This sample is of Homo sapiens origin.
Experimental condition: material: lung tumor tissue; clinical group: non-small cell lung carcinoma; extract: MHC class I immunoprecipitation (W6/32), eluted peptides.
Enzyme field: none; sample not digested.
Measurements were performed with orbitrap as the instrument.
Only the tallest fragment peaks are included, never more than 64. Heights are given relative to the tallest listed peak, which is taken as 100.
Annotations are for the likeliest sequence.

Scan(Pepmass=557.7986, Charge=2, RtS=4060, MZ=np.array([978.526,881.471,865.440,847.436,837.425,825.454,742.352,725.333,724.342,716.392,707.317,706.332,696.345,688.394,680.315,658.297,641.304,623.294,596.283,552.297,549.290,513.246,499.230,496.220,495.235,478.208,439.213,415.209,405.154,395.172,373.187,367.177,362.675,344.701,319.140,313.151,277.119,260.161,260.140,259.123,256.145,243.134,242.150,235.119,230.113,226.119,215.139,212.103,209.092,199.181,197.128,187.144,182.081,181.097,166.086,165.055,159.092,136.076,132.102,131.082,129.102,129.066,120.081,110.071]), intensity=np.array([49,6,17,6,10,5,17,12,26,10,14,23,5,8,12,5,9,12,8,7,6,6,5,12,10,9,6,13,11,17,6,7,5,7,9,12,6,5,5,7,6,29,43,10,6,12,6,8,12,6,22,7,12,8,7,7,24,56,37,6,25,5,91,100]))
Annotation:
132.10  y1+
159.09  immonium W
209.09  b2-NH3+
226.12  b2+
242.15  y2-H2O+
243.13  y2-NH3+
260.16  y2+
395.17  b3-NH3+
495.24  b4-H2O+
496.22  b4-NH3+
513.25  b4+
549.29  precursor-NH3++
623.29  b5-H2O+
641.30  b5+
724.34  b6-H2O+
742.35  b6+
837.43  b7-H2O+
Shortlist:
1. QPWTQTLQL (almost certain, 99%)
Modifications: none
Molecular formula: C51H79N13O15
Precursor error: +0.7 ppm
Bond coverage: 6 of 8
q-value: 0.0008
Protein: SLAM family member 8 (SLAMF8, Q9P0V8)
Protein positions: 111-119
Order not fixed by the main ion series: Q1-P2, W3-T4